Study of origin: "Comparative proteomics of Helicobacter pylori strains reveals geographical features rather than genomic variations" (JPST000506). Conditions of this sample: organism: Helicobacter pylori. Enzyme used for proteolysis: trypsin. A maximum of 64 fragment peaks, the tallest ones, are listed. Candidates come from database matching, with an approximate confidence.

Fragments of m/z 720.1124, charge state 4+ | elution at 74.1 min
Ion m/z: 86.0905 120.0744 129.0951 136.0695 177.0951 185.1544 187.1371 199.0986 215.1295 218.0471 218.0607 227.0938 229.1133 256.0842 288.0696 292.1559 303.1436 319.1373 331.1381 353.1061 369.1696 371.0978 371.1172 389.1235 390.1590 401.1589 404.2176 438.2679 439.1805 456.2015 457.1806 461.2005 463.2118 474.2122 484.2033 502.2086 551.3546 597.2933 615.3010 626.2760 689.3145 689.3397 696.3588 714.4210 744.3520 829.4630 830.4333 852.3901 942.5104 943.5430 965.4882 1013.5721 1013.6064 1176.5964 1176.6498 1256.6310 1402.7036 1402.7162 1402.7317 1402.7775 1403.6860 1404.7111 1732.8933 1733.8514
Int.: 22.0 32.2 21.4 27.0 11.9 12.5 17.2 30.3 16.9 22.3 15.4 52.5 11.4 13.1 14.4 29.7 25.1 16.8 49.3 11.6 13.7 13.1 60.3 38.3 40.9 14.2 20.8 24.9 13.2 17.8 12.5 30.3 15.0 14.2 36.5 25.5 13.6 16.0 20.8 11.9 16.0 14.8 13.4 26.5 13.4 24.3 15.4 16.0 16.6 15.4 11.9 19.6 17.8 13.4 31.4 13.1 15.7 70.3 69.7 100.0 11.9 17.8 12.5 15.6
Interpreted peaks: 1402.7317 y11+, 371.1172 b4-H2O+, 389.1235 b4+, 484.2033 b5-H2O+, 1176.6498 y9+, 714.4210 y5+, 502.2086 b5+, 438.2679 y3+, 615.3010 b6+, 1013.5721 y8+, 597.2933 b6-H2O+, 689.3145 internal-PEYAID, 830.4333 y22+++, 551.3546 y4+, 696.3588 b7-H2O+, 1732.8933 y14+
Candidate: DGDTILVGGFGLC(cam)GIPEYAIDYIYKK, 90%
Molecular formula: C133H201N29O40S; Precursor mass error: -3.5 ppm; Matched intensity: 29%; Bonds covered: 10 of 25; Protein: Succinyl-CoA:3-ketoacid coenzyme A transferase subunit A (scoA, P56006); Residues: 17-42; Organism: Helicobacter pylori; Neutral mass: 2876.420 Da